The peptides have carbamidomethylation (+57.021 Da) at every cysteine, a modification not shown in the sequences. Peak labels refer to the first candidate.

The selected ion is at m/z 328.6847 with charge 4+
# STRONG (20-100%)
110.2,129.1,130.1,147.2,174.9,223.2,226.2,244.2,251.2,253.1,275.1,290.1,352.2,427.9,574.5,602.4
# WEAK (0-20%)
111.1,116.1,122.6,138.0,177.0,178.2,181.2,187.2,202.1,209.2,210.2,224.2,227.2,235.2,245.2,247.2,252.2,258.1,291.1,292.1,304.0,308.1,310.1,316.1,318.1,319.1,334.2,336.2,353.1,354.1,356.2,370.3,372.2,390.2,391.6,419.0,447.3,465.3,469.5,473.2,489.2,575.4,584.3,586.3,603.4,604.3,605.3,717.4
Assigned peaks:
147.2: y1 +K
244.2: y2 +P
122.6: y2^2+
251.2: b2 +HI
352.2: b3 +T
465.3: b4 +I
602.4: b5 +H
370.3: b6^2+ +H
427.9: b7^2+ +D
129.1: y1-18
226.2: y2-18
334.2: b3-18
447.3: b4-18
584.3: b5-18
223.2: a2
110.2: immonium H
353.1: b3 iso1
603.4: b5 iso1
Candidate: HITIHHDTIPK (confidence 0.99)
PTMs: none
Monoisotopic mass: 1310.7095 Da
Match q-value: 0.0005
Precursor neutral mass: 1310.710 Da
Residues the ladder does not order: H1-I2, T8-I9

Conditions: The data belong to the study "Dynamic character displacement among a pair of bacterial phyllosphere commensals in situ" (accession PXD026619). Organisms in this study: Rhizobium sp. Leaf68 and Sphingomonas sp. Leaf257. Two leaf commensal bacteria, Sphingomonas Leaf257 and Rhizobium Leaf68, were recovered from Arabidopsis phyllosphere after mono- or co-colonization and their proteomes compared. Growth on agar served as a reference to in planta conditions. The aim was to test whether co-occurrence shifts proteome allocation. Protein digestion was performed with trypsin. Setup: Orbitrap Fusion, HCD. Expect fragment mass errors of up to 0.5 m/z.